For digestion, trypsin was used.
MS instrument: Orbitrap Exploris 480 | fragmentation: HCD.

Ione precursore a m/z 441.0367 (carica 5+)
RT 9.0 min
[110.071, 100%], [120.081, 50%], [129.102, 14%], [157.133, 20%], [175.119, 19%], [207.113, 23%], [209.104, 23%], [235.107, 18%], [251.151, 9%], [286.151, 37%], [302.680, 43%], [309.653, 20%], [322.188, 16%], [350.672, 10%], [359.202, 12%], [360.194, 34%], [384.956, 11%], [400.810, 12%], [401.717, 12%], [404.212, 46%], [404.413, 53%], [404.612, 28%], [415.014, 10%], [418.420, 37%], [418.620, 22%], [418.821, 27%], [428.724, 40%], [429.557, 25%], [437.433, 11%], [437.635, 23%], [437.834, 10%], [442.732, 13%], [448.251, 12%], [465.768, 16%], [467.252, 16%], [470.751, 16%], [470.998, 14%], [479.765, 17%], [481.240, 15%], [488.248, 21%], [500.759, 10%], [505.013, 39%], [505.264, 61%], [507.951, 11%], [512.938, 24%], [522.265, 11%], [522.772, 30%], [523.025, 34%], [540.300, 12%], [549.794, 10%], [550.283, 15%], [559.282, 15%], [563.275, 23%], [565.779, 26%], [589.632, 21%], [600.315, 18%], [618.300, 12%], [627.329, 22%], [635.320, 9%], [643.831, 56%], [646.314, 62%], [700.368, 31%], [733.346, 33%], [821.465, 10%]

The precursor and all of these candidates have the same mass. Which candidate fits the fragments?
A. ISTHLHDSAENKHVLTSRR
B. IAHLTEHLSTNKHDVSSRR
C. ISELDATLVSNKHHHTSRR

Pick B, IAHLTEHLSTNKHDVSSRR.

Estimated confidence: confident, 99%
Assigned peaks:
imm(H): 110.071
a2: 157.133
y1: 175.119
y7 3+: 286.151
y5 2+: 302.680
b3: 322.188
y6 2+: 360.194
b7 2+: 401.717
y17 5+: 404.212
y17 5+ iso1: 404.413
y17 5+ iso2: 404.612
y18 5+: 418.420
y18 5+ iso1: 418.620
y18 5+ iso2: 418.821
y7 2+: 428.724
y11 3+: 429.557
precursor-H2O 5+: 437.433
precursor-NH3 5+: 437.635
precursor-NH3 5+ iso1: 437.834
y12 3+: 467.252
int HLTE: 481.240
y13 3+: 512.938
y9 2+: 549.794
y15 3+: 589.632
y10 2+: 600.315
y16 3+: 627.329
y11-NH3 2+: 635.320
y11 2+: 643.831
y12 2+: 700.368
Likely interfering peptide: FSSAESPR (2+, m/z 440.71): b2 235.107, y3 359.202, y4 488.248, y5 559.282, y6 646.314, y7 733.346